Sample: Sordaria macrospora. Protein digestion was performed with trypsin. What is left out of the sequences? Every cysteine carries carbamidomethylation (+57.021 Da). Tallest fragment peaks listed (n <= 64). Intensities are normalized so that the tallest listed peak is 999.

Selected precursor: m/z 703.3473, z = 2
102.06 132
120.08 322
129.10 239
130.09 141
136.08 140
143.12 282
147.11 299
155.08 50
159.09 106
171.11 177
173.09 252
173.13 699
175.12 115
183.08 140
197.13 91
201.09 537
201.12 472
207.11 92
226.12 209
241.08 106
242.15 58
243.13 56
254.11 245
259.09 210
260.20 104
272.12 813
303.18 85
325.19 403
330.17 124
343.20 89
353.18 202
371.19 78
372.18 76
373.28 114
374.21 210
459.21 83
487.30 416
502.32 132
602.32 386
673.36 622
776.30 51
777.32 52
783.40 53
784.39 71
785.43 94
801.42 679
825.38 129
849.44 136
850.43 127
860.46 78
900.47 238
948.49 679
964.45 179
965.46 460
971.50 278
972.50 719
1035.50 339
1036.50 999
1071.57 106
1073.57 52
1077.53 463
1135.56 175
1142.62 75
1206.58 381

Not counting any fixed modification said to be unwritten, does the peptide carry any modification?
Yes, this peptide has oxidation on M7.

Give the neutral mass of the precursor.
A neutral mass of 1404.680 Da follows from (m/z − 1.00728) × 2.

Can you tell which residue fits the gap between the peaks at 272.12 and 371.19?
Observed 99.07, residue mass 99.07, matched to valine (V).

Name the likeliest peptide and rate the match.
EAAVADM[Oxidation]AEELIK
How sure: confident

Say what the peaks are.
102.06 = a1 | 129.10 = y1-18 | 130.09 = y1-17 | 147.11 = y1 | 173.09 = a2 | 183.08 = b2-18 | 201.09 = b2 | 242.15 = internal AAV | 254.11 = b3-18 | 260.20 = y2 | 272.12 = b3 | 343.20 = a4 | 353.18 = b4-18 | 371.19 = b4 | 372.18 = internal EEL | 373.28 = y3 | 502.32 = y4 | 849.44 = y7 | 900.47 = y8-64 | 1035.50 = y9